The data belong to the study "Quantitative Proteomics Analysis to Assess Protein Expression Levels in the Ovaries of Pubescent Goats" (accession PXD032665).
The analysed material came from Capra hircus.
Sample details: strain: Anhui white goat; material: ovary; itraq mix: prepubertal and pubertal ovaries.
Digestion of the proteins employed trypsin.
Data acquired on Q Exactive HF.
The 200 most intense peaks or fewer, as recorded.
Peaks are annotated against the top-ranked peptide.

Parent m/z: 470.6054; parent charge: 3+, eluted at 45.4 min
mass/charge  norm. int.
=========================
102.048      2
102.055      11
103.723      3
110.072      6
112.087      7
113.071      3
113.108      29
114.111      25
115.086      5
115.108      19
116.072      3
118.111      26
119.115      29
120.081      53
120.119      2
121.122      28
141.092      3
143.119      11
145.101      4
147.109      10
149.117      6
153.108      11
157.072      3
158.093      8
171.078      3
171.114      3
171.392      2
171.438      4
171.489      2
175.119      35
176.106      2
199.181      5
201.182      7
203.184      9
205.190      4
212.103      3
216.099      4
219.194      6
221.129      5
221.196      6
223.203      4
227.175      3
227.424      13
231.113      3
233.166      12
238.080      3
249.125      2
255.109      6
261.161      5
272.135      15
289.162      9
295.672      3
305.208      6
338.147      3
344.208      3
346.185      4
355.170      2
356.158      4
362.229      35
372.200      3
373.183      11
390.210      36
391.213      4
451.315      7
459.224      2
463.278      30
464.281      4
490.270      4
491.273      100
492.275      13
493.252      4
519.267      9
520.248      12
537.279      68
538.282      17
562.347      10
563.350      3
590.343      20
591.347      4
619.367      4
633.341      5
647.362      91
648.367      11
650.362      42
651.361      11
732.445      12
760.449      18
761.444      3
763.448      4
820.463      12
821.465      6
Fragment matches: y1 (175.119) | y2 (289.162) | y3 (390.210) | y4 (537.279) | y5 (650.362) | y6 (763.448) | y7 (820.463) | b1 (362.229) | b2 (491.273) | b3 (590.343) | b4 (647.362) | b5 (760.449) | y1-17 (158.093) | y2-17 (272.135) | y3-18 (372.200) | y3-17 (373.183) | y4-18 (519.267) | y4-17 (520.248) | y5-17 (633.341) | a2 (463.278) | a3 (562.347) | a4 (619.367) | internal GL-28 (143.119) | internal GL (171.114) | internal LL-28 (199.181) | internal TN (216.099) | internal FT-28 (221.129) | internal LL (227.175) | internal FT-18 (231.113) | internal LF-28 (233.166) | internal FT (249.125) | internal LF (261.161) | imm(E) (102.055) | imm(R-17) (112.087) | tag reporter (113.108) | tag reporter (114.111) | tag reporter (115.108) | tag reporter (118.111) | tag reporter (119.115) | tag reporter (120.119) | tag reporter (121.122) | y3+i (391.213) | a2+i (464.281) | b2+i (492.275) | y4+i (538.282) | a3+i (563.350) | b3+i (591.347) | b4+i (648.367) | y5+i (651.361) | y7+i (821.465)
Sequence: [+304.2054]-GEVGLLFTNR
Reliability: 99%
Modified residues: an iTRAQ 8-plex tag on the N-terminus | Calculated mass: 1408.7981 Da | Error: -2.7 ppm | Backbone bonds with an ion: 9 of 9 | Measured neutral mass: 1408.794 Da | Residues whose order the peaks leave open: none